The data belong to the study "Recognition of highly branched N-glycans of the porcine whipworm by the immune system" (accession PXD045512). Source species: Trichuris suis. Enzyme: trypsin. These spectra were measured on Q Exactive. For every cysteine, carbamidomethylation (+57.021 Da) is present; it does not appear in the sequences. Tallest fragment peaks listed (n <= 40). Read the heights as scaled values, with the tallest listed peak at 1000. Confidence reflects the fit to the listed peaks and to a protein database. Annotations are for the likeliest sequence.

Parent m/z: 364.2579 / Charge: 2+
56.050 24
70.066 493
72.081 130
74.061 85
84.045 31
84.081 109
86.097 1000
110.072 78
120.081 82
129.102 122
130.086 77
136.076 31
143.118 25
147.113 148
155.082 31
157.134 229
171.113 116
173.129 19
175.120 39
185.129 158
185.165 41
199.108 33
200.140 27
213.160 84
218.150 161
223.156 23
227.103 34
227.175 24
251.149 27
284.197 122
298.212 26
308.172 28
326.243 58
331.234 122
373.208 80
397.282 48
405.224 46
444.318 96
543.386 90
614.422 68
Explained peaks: 147.113 y1, 218.150 y2, 331.234 y3, 444.318 y4, 543.386 y5, 614.422 y6, 185.129 b2, 284.197 b3, 397.282 b4, 129.102 y1-H2O, 130.086 y1-NH3, 200.140 y2-H2O, 157.134 a2, 143.118 int(AV-CO), 171.113 int(AV), 185.165 int(VL-CO), 213.160 int(VL), 227.175 int(LL), 298.212 int(LLA), 326.243 int(VLL), 72.081 imm. V, 84.081 imm. K-NH3, 86.097 imm. L/I
Best hit: LAVLLAK (very high, 99%)
Mods: none
Elemental formula: C35H66N8O8
Share of listed intensity explained: 72%
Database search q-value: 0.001
Measured neutral mass: 726.501 Da
Order not fixed by the main ion series: none